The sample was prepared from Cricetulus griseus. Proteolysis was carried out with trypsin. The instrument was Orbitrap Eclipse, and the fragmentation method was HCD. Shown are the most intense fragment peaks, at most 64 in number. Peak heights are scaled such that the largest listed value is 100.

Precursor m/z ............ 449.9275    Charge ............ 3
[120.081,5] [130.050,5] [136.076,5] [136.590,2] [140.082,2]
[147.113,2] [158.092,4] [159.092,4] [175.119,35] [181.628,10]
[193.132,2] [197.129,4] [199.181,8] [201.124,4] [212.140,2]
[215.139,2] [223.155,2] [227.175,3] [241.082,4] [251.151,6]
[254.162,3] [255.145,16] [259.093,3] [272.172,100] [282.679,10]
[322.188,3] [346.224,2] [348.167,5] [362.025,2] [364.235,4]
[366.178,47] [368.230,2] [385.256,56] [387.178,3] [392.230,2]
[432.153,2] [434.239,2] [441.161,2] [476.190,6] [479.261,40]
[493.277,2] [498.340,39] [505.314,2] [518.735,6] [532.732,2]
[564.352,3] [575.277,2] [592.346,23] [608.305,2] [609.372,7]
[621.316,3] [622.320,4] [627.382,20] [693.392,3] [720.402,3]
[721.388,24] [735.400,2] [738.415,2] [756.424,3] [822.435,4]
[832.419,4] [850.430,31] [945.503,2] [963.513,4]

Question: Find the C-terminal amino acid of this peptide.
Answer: R = arginine.

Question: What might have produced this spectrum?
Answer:
#1 DLHLLEEIIPR	firm, 99%

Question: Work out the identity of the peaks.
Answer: 136.590 (y2++), 158.092 (y1-NH3), 175.119 (y1), 193.132 (y3++), 199.181 (internal LL-CO), 201.124 (a2), 223.155 (internal LH-CO), 227.175 (internal LL), 241.082 (internal EE-H2O), 251.151 (internal LH), 254.162 (y2-H2O), 255.145 (y2-NH3), 259.093 (internal EE), 272.172 (y2), 348.167 (b3-H2O), 364.235 (internal LHL), 366.178 (b3), 368.230 (y3-NH3), 385.256 (y3), 479.261 (b4), 493.277 (internal HLLE), 498.340 (y4), 564.352 (a5), 592.346 (b5), 609.372 (y5-H2O), 627.382 (y5), 693.392 (a6), 721.388 (b6), 738.415 (y6-H2O), 756.424 (y6), 822.435 (a7), 832.419 (b7-H2O), 850.430 (b7), 945.503 (b8-H2O), 963.513 (b8)

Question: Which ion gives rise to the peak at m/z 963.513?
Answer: m/z 963.513 is identified as b8, representing the first 8 residues (DLHLLEEI), charge 1+.

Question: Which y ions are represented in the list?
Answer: y1, y2, y3, y4, y5 and y6.